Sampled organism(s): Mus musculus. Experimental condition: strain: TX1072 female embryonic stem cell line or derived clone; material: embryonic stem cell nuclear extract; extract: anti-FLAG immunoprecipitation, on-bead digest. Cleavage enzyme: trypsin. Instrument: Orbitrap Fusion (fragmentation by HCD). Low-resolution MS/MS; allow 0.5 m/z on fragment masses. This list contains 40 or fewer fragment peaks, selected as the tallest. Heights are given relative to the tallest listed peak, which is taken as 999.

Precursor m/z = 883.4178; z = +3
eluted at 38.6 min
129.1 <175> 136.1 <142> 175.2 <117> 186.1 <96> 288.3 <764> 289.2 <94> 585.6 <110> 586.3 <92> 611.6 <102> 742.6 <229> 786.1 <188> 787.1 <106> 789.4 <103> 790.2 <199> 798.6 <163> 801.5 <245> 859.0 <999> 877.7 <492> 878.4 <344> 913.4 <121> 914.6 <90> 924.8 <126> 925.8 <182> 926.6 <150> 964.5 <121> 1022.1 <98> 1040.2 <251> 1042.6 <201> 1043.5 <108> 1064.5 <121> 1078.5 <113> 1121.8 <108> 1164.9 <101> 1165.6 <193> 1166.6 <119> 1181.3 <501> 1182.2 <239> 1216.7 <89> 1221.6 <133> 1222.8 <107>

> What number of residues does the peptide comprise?
It contains 22 residues.

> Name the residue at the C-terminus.
Arginine [R].

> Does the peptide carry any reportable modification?
No, nothing to report.

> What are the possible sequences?
YRSPPTVYNSPTDKEDYMTDLR
Match confidence: 99%

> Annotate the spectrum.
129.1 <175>[n/a] 136.1 <142>[immonium Y] 175.2 <117>[y1] 186.1 <96>[n/a] 288.3 <764>[y2] 289.2 <94>[n/a] 585.6 <110>[n/a] 586.3 <92>[n/a] 611.6 <102>[n/a] 742.6 <229>[y12^2] 786.1 <188>[y13^2] 787.1 <106>[n/a] 789.4 <103>[n/a] 790.2 <199>[n/a] 798.6 <163>[n/a] 801.5 <245>[b7] 859.0 <999>[n/a] 877.7 <492>[prec-H2O^3] 878.4 <344>[n/a] 913.4 <121>[y7] 914.6 <90>[y7+i] 924.8 <126>[y15^2] 925.8 <182>[n/a] 926.6 <150>[n/a] 964.5 <121>[b8] 1022.1 <98>[n/a] 1040.2 <251>[n/a] 1042.6 <201>[y8] 1043.5 <108>[y8+i] 1064.5 <121>[n/a] 1078.5 <113>[b9] 1121.8 <108>[y19^2] 1164.9 <101>[n/a] 1165.6 <193>[b10] 1166.6 <119>[b10+i] 1181.3 <501>[b20^2] 1182.2 <239>[n/a] 1216.7 <89>[n/a] 1221.6 <133>[n/a] 1222.8 <107>[n/a]

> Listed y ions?
y1, y2, y7, y8, y12, y13, y15 and y19.

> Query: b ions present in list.
b7, b8, b9, b10 and b20.

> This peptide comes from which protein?
Transmembrane protein 209 (Tmem209, Q8BRG8), residues 219 to 240.